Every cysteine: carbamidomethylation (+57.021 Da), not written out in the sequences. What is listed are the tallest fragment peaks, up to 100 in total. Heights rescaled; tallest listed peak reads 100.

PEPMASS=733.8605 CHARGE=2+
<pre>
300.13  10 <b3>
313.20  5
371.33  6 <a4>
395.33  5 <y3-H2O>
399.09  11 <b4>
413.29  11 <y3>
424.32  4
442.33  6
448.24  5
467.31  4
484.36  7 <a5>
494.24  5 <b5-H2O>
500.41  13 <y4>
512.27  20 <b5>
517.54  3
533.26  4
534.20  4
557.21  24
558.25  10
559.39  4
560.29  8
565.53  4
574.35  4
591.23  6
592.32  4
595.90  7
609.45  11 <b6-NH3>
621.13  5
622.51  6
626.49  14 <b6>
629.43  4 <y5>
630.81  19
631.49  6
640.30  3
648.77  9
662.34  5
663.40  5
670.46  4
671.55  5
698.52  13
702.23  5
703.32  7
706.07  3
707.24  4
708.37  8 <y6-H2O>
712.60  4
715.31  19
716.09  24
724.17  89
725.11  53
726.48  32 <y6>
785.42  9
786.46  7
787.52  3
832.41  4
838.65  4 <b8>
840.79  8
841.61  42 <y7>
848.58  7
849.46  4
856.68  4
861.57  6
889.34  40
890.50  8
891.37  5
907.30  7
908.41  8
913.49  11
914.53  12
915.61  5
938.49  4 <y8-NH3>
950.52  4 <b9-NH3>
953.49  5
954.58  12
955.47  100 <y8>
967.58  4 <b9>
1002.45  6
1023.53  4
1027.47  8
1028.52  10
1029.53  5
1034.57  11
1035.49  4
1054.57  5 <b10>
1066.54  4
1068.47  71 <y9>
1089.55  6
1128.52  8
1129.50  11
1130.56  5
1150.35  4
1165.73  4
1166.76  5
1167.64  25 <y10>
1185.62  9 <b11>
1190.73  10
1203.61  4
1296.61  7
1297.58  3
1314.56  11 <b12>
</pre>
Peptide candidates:
  VAEVLNDPESMEK[Label:13C(6)] (0.99)
Modified residues: a heavy SILAC label on K13
Elemental formula: C55[13C]6H101N15O24S
Error: -0.1 ppm
Matched intensity: 39%
Bond coverage: 10 of 12
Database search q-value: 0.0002
Protein: Kinesin light chain 1 (Klc1, O88447)
Location: 505-517
Protein's organism: Mus musculus
Stretches of unproven order: V1-E3

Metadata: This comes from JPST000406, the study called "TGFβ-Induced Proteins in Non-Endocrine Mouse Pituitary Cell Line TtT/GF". This one is from Mus musculus. The sample: strain: TtT/GF; material: cultured cells; silac mix: vehicle (light) and TGFβ (heavy); fraction: fraction 2. Peptides were produced with trypsin as the protease. The instrument was LTQ Orbitrap. Fragment masses are of low resolution, good to about 0.5 m/z.